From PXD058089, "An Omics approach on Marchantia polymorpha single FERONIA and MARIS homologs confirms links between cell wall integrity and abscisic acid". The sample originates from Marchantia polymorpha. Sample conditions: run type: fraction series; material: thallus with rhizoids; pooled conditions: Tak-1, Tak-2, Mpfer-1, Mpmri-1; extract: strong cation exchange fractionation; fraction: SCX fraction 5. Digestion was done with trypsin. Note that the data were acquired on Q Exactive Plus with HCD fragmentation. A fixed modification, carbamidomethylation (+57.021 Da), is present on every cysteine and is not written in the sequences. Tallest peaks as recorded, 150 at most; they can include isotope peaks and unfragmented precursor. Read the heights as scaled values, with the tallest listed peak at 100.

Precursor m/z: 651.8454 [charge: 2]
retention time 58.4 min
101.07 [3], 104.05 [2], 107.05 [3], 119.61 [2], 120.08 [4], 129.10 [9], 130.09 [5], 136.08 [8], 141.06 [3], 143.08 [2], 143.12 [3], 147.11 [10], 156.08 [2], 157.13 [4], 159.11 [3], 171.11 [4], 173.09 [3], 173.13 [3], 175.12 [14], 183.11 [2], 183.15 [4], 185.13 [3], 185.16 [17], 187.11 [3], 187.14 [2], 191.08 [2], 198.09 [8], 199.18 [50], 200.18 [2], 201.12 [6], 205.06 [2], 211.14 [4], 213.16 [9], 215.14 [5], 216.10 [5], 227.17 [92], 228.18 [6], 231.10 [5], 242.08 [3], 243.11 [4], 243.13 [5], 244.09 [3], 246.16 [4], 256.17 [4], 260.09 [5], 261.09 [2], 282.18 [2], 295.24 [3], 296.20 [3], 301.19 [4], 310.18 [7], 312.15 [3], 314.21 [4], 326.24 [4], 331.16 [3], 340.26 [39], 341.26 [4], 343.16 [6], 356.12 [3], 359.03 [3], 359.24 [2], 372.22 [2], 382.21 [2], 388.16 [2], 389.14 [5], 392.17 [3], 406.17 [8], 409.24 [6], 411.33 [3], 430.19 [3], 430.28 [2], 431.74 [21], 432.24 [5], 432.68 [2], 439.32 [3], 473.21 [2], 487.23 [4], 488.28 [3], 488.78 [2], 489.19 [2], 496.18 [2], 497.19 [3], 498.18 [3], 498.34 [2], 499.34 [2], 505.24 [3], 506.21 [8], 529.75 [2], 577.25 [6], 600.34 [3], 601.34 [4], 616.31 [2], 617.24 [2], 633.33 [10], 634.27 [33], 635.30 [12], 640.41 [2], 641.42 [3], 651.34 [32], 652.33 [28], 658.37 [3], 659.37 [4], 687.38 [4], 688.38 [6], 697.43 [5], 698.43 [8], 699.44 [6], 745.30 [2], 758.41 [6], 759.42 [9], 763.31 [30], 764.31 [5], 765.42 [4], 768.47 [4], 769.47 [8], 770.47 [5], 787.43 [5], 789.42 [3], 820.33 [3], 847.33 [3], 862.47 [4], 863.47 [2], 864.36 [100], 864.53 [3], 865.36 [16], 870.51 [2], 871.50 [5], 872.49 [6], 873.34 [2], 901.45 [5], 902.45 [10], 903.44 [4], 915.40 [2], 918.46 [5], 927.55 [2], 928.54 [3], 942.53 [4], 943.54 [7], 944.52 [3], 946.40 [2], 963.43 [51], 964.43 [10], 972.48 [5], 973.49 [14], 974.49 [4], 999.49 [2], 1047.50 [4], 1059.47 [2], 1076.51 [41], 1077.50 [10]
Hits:
1) LLLVTEGANGCR (0.99)
Mods: only the fixed ones | Elemental formula: C54H95N17O18S | Calculated mass: 1301.6762 Da | Mass error: +0.1 ppm | Matched intensity: 52% | Measured neutral mass: 1301.676 Da | Order not fixed by the main ion series: G10-C11
Ions assigned:
175.12	y1 +R
392.17	y3 +GC
506.21	y4 +N
577.25	y5 +A
634.27	y6 +G
763.31	y7 +E
864.36	y8 +T
432.68	y8(2+)
963.43	y9 +V
1076.51	y10 +L
227.17	b2 +LL
340.26	b3 +L
439.32	b4 +V
489.19	y4-NH3
617.24	y6-NH3
745.30	y7-H2O
847.33	y8-NH3
946.40	y9-NH3
473.21	y9-H2O(2+)
529.75	y10-H2O(2+)
199.18	a2
411.33	a4
173.13	int VT-CO
183.11	int VT-H2O
185.16	int LV-CO
201.12	int VT
213.16	int LV
231.10	int TE
243.11	int GAN
296.20	int LVT-H2O
314.21	int LVT
326.24	int LLV
200.18	a2 M+1
228.18	b2 M+1
341.26	b3 M+1
764.31	y7 M+1
865.36	y8 M+1
964.43	y9 M+1